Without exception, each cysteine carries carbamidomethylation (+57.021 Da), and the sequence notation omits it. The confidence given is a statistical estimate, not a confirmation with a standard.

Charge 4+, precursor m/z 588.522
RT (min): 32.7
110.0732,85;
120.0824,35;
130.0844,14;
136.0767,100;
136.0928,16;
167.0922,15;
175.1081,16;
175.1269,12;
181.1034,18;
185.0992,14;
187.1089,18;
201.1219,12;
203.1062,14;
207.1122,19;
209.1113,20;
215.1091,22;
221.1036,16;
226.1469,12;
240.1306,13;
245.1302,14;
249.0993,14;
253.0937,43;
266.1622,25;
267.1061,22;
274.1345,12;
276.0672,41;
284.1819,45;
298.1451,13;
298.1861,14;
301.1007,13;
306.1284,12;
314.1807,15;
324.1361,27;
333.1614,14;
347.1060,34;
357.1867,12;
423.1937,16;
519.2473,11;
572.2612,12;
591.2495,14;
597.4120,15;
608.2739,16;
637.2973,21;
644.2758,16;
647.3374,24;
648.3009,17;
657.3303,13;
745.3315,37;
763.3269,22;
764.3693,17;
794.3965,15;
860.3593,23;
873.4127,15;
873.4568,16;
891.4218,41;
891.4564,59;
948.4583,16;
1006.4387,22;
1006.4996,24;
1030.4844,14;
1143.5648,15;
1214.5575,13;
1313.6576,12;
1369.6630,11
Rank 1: TTICDAYNVVAHDPFSFEHK
How sure: 90%
Backbone bonds with an ion: 8 of 19
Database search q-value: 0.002
Observed mass: 2350.059 Da
Explained peaks:
110.0732	imm(H)
120.0824	imm(F)
130.0844	y1-NH3
136.0767	imm(Y)
175.1081	a2
203.1062	b2
207.1122	y3²⁺
266.1622	y2-H2O
347.1060	int(CDA)
572.2612	y9²⁺
591.2495	b5
608.2739	int(PFSFE)
644.2758	b6-H2O
648.3009	y11-H2O²⁺
657.3303	y11²⁺
745.3315	int(PFSFEH)
794.3965	y6
873.4127	y7-H2O
891.4218	y7
1214.5575	y10
1313.6576	y11

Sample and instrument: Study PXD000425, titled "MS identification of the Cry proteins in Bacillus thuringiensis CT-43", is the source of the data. Biological source: Bacillus thuringiensis. The sample: strain: CT-43. Protease for the digest: trypsin.